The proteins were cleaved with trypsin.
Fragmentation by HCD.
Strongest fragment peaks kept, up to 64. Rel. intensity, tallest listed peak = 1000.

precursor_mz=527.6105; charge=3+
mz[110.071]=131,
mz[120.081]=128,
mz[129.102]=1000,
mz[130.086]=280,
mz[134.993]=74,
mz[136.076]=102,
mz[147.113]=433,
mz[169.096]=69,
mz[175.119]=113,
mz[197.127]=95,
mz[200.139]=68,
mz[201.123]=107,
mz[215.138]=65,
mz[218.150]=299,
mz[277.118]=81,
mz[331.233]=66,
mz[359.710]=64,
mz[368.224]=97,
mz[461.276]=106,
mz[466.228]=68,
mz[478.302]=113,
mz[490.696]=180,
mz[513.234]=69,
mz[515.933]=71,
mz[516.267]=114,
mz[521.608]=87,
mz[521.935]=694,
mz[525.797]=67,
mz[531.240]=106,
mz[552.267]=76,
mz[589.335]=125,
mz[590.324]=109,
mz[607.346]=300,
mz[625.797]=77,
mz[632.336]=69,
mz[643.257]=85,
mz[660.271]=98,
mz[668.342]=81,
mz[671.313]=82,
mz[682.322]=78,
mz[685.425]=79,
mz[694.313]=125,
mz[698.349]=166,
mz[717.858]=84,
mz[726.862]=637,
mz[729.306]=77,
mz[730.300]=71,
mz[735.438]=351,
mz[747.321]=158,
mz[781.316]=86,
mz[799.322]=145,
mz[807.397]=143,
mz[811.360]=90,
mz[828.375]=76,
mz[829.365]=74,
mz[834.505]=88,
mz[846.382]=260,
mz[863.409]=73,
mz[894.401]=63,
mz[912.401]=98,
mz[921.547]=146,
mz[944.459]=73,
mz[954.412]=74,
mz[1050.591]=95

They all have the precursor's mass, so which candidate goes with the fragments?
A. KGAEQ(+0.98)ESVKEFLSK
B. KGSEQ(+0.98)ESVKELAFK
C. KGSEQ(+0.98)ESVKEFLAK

KGSEQ(+0.98)ESVKEFLAK, listed as C. Matched fragment ions of the b and y series: 4 for A, 19 for B and 21 for C.

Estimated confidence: almost certain
Interpreted peaks: 120.081 immonium F, 129.102 y1-H2O, 130.086 y1-NH3, 147.113 y1, 169.096 b2-NH3, 200.139 y2-H2O, 201.123 y2-NH3, 218.150 y2, 277.118 int EF, 331.233 y3, 359.710 y6-NH3++, 368.224 y6++, 461.276 y8++, 478.302 y4, 513.234 b5-H2O, 521.608 p-H2O+++, 521.935 p-NH3+++, 525.797 y9++, 531.240 b5, 552.267 b10++, 589.335 y5-H2O, 590.324 y10++, 607.346 y5, 625.797 b11++, 643.257 b6-NH3, 698.349 y12++, 717.858 b13++, 726.862 y13++, 729.306 b7-H2O, 735.438 y6, 747.321 b7, 828.375 b8-H2O, 829.365 b8-NH3, 834.505 y7, 846.382 b8, 921.547 y8, 1050.591 y9